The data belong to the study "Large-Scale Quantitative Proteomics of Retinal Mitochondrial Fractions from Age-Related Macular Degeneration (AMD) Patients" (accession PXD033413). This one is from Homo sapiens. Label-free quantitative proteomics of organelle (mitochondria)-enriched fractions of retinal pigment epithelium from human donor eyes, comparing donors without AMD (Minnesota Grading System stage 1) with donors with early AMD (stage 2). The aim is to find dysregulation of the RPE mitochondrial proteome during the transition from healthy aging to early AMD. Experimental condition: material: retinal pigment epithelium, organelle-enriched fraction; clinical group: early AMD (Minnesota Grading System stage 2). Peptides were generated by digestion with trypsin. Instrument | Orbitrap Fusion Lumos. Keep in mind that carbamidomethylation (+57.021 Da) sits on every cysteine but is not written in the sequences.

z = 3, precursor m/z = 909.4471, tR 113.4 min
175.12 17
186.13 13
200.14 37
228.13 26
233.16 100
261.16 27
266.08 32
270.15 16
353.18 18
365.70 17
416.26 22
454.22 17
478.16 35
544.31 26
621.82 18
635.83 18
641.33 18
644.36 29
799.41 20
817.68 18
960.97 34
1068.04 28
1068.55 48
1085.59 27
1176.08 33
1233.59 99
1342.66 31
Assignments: 175.12: y1, 233.16: a2, 261.16: b2, 416.26: y3, 644.36: y5, 960.97: y15++, 1068.04: y17++, 1068.55: y17++ iso1, 1176.08: y19++, 1233.59: y20++, 1342.66: y11
Putative peptide: FLDTDTICYRVEEPETLVELQR - strong, 90%
Source protein: ATP synthase mitochondrial F1 complex assembly factor 2 (ATPAF2, Q8N5M1)
Protein positions: 134-155
Neutral mass: 2725.319 Da
Order not shown by the fragments: F1-L2, T4-D5, T6-I7, C8-V11, E12-L17, V18-E19, L20-Q21